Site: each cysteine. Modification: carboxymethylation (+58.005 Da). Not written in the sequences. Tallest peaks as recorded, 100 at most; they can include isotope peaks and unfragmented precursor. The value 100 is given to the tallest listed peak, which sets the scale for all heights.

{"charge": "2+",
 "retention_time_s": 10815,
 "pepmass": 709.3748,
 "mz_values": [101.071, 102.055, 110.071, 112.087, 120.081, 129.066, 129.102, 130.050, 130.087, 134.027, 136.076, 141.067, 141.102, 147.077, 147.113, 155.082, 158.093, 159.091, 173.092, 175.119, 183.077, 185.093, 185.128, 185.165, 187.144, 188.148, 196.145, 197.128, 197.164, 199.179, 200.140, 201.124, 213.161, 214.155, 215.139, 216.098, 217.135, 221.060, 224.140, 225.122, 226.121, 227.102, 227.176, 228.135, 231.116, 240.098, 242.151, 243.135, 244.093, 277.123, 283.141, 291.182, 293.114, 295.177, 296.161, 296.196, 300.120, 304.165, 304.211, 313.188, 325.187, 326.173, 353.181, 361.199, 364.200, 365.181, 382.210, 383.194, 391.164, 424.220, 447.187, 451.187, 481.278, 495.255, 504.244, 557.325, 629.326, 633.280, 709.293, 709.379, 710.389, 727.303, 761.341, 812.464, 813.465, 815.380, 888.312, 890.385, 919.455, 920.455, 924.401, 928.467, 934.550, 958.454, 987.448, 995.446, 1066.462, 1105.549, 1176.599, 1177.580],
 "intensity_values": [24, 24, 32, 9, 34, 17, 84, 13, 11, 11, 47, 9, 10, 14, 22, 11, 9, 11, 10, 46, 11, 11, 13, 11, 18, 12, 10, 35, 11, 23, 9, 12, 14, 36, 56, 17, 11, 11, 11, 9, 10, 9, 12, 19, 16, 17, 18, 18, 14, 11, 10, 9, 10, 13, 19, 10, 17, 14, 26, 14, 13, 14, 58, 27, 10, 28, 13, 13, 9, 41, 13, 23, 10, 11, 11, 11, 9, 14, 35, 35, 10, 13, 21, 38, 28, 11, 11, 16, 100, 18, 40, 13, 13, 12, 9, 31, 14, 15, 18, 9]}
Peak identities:
- a1+, 101.071
- y1-H2O+, 129.102
- y1-NH3+, 130.087
- y1+, 147.113
- a2+, 214.155
- b2-H2O+, 224.140
- b2-NH3+, 225.122
- b2+, 242.151
- b3-H2O+, 295.177
- b3-NH3+, 296.161
- b3+, 313.188
- b4-H2O+, 382.210
- b4-NH3+, 383.194
- b5-H2O+, 481.278
- y8+, 919.455
- y8+ iso1, 920.455
- y10+, 1105.549
- y11+, 1176.599
Proposed peptide: QLASVPSSQLCVK 90%
Calculated mass: 1416.7283 Da
Error: +4.8 ppm
Share of listed intensity explained: 23%
Backbone bonds with an ion: 4 of 12
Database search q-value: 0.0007
Measured neutral mass: 1416.735 Da

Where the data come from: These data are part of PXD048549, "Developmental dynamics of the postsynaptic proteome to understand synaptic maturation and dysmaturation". The study's record names Callithrix jacchus and Mus musculus. Sample details: health: normal; time: adult; extract: postsynaptic density fraction. The digesting enzyme was trypsin. The fragmentation method was HCD, and the measurements were made on Q Exactive HF-X.